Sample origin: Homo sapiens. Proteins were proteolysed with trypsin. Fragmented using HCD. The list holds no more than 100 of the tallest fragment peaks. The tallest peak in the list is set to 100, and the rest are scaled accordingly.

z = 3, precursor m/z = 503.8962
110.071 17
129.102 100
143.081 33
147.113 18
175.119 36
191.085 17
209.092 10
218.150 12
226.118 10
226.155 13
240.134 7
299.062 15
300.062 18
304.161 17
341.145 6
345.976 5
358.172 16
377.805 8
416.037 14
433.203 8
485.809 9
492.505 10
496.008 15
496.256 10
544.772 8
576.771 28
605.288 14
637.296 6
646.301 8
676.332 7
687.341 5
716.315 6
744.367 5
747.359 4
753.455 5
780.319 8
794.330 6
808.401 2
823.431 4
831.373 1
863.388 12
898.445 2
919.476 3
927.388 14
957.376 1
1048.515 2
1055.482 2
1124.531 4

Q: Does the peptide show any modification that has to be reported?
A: Yes, modified as follows: oxidation on M9.

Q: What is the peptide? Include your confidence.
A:
* NKDPKFAEM(+15.99)EER (very strong, 98%)

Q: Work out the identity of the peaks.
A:
175.119 y1+
226.118 b2-NH3+
304.161 y2+
341.145 b3-NH3+
358.172 b3+
433.203 y3+
544.772 y9-CH4SO++
576.771 y9++
780.319 y6+
863.388 y7-CH4SO+
927.388 y7+
1055.482 y8+

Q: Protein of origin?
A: Chromodomain-helicase-DNA-binding protein 4 (CHD4, Q14839), residues 600 to 611.

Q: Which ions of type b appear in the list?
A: b3.